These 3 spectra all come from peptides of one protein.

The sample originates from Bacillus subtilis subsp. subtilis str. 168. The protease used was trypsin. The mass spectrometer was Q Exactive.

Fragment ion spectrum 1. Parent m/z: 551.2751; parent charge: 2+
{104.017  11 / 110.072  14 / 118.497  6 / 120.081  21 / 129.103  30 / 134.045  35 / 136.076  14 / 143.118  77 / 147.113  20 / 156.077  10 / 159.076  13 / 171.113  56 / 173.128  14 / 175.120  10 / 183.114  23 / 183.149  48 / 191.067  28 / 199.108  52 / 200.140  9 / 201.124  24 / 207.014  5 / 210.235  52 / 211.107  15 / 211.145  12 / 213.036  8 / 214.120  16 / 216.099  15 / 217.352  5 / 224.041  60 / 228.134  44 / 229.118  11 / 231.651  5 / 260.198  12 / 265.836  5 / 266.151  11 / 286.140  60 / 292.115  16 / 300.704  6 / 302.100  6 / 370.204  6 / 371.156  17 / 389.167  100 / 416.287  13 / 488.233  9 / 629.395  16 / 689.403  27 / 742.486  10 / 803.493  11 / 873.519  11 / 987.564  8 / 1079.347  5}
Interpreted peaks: 134.05 = y1 +D | 191.07 = y2 +G | 292.12 = y3 +T | 389.17 = y4 +P | 488.23 = y5 +V | 171.11 = b2 +GI | 286.14 = b3 +D | 371.16 = y4-H2O | 143.12 = a2
Ranked matches:
* GIDLSQVPTGD - firm

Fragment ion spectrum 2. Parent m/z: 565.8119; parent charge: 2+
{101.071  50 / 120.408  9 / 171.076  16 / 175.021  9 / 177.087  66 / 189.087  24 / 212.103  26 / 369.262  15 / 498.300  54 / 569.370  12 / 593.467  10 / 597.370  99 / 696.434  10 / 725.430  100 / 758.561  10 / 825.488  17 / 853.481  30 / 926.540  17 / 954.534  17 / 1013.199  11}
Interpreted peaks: 177.09 = y2 +SA | 369.26 = b3 +RLV | 498.30 = b4 +E | 597.37 = b5 +V | 725.43 = b6 +Q | 853.48 = b7 +Q | 954.53 = b8 +T | 825.49 = a7 | 926.54 = a8 | 171.08 = int. TS-H2O | 189.09 = int. TS | 101.07 = imm Q
Ranked matches:
* RLVEVQQTSA - firm

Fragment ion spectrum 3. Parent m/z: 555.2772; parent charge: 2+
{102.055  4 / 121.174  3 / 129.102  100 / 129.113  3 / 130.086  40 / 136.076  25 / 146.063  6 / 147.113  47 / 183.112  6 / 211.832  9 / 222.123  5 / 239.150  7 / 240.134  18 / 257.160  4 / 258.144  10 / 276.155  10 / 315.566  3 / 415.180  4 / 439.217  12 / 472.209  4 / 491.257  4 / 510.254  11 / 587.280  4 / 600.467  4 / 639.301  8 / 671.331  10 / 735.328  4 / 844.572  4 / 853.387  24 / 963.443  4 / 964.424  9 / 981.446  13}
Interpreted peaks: 147.11 = y1 +K | 276.16 = y2 +E | 439.22 = y3 +Y | 510.25 = y4 +A | 639.30 = y5 +E | 853.39 = y7 +DV | 981.45 = y8 +Q | 257.16 = b2 +KQ | 671.33 = b6 | 963.44 = b8 +YE | 129.10 = y1-H2O | 130.09 = y1-NH3 | 258.14 = y2-H2O | 964.42 = y8-NH3 | 239.15 = b2-H2O | 240.13 = b2-NH3 | 415.18 = int. DVEA | 102.06 = imm E | 136.08 = imm Y
Ranked matches:
* KQDVEAYEK - firm

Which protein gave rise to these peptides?
Dihydrolipoyllysine-residue succinyltransferase component of 2-oxoglutarate dehydrogenase complex (odhB, P16263).

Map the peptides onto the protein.
GIDLSQVPTGD (136-146), KQDVEAYEK (153-161), RLVEVQQTSA (202-211).

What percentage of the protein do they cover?
They account for 30 of the protein's 417 residues (7%).